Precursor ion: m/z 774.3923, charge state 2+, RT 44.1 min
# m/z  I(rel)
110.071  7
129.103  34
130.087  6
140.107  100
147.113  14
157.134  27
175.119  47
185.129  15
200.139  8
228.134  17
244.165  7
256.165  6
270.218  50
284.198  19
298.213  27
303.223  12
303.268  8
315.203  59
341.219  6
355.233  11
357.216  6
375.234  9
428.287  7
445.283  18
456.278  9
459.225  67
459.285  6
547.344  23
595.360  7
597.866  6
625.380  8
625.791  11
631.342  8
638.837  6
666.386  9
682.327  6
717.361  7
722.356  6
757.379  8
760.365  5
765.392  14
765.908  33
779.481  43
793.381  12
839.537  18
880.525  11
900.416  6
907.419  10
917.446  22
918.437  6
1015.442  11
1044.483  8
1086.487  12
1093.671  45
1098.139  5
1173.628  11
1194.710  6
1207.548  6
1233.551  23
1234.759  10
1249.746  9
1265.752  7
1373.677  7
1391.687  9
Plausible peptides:
- K[Propionyl]LFADAEEEQRR, 0.85
Mods: propionylation on K1; Theoretical neutral mass: 1546.7740 Da; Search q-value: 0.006; Residues the ladder does not order: A4-D5, A6-E7, Q10-R11
Ions assigned:
* 459.225 = y(7)(2+)
* 270.218 = a(2)
* 175.119 = y(1)
* 298.213 = b(2)
* 157.134 = a(1)
* 1233.551 = y(10)-NH3
* 917.446 = y(7)
* 445.283 = b(3)
* 765.392 = prec-H2O(2+)
* 1086.487 = y(9)-NH3
* 1015.442 = y(8)-NH3
* 625.791 = y(10)(2+)
* 631.342 = b(5)
* 717.361 = y(5)
* 1373.677 = b(11)
* 900.416 = y(7)-NH3
* 682.327 = y(11)(2+)
* 459.285 = y(3)

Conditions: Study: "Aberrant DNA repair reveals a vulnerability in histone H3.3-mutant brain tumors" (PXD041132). Biological source: Homo sapiens. The sample was digested using trypsin. MS instrument: Q Exactive HF | fragmentation: HCD.